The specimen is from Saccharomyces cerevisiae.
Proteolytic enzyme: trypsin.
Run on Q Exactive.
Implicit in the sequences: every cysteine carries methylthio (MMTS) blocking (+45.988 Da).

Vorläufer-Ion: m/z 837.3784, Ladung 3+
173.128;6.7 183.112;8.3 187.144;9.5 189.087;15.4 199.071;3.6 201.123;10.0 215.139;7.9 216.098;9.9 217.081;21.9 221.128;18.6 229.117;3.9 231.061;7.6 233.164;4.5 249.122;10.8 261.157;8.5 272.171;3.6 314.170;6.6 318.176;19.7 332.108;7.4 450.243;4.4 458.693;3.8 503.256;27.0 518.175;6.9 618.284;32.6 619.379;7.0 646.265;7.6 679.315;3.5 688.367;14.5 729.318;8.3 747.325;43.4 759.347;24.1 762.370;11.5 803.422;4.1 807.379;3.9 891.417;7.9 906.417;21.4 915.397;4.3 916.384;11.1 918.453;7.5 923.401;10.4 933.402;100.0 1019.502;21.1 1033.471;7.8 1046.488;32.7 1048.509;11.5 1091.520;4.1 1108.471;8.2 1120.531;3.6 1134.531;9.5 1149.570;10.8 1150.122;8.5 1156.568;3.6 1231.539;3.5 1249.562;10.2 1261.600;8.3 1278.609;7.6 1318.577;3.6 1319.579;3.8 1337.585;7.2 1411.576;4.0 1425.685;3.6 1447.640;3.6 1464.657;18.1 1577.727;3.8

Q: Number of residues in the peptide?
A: It contains 22 residues.

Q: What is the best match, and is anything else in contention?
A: SEDGEKIFIDDSQIWEDGQGNK, probability 99%

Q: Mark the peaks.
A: 933.402 (y8), 747.325 (y7), 1046.488 (y9), 618.284 (y6), 503.256 (y5), 759.347 (b7), 217.081 (b2), 906.417 (b8), 1019.502 (b9), 318.176 (y3), 1464.657 (b13), 189.087 (a2), 916.384 (y8-NH3), 1249.562 (b11), 201.123 (int(ID-CO)), 216.098 (int(SQ)), 1134.531 (b10), 261.157 (y2), 729.318 (y7-H2O), 231.061 (int(DD)), 646.265 (b6), 332.108 (b3), 518.175 (b5), 915.397 (y8-H2O), 229.117 (int(ID)), 1319.579 (b12-H2O isotope), 458.693 (y8-NH3++), 1577.727 (b14), 1318.577 (b12-H2O), 199.071 (b2-H2O), 1231.539 (b11-H2O)